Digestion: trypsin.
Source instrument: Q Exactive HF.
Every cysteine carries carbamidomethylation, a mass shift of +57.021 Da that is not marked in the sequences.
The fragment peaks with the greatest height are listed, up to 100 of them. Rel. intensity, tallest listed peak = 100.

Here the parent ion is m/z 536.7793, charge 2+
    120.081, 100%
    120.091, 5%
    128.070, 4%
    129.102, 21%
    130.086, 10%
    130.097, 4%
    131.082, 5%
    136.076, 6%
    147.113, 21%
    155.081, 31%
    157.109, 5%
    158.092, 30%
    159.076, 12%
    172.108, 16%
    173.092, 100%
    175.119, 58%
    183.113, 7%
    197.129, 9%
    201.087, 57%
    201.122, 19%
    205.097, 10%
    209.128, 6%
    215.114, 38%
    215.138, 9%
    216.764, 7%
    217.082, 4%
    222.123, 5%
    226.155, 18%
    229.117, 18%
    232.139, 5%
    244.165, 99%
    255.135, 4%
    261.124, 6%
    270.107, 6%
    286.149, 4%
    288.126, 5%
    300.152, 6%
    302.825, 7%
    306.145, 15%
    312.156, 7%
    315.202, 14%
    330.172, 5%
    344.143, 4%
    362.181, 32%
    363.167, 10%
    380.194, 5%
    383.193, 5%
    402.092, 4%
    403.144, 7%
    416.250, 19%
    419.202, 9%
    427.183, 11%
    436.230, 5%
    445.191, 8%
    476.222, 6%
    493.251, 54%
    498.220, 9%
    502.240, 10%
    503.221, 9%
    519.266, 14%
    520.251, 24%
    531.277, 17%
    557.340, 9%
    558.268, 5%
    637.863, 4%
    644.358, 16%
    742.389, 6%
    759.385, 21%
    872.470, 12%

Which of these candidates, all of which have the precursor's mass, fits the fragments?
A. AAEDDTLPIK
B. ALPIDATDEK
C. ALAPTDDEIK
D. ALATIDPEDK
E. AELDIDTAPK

E, that is, AELDIDTAPK. Matched b and y ions per candidate: 1 for A, 1 for B, 1 for C, 1 for D and 10 for E.

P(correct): 99%
Explained peaks:
mz,ion
147.11,y1+
244.17,y2+
315.20,y3+
416.25,y4+
531.28,y5+
644.36,y6+
759.39,y7+
380.19,y7++
872.47,y8+
201.09,b2+
129.10,y1-H2O+
130.09,y1-NH3+
226.16,y2-H2O+
173.09,a2+
344.14,internal DID
445.19,internal DIDT